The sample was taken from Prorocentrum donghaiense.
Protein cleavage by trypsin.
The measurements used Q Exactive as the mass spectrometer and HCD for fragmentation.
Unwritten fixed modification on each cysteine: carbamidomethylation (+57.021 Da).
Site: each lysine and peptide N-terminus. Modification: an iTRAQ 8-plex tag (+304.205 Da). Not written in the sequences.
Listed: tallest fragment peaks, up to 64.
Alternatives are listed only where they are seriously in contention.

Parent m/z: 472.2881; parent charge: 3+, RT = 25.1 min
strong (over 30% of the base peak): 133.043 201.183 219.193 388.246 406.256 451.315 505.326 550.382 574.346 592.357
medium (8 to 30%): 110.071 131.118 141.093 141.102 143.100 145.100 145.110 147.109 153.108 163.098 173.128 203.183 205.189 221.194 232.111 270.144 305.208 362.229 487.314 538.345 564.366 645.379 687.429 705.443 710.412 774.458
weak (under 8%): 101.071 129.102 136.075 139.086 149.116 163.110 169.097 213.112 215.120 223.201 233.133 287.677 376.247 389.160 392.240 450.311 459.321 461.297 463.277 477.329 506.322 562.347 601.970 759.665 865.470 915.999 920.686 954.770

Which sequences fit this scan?
TVSLCVK - very high

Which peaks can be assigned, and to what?
imm C(cam)	133.043
tag ion	305.208
b(1)	406.256
y(1)	451.315
a(2)	477.329
b(2)-H2O	487.314
b(2)	505.326
y(2)	550.382
a(3)	564.366
b(3)-H2O	574.346
b(3)	592.357
b(4)-H2O	687.429
b(4)	705.443
y(3)	710.412
b(5)	865.470

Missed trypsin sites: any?
No.

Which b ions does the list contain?
b1, b2, b3, b4 and b5.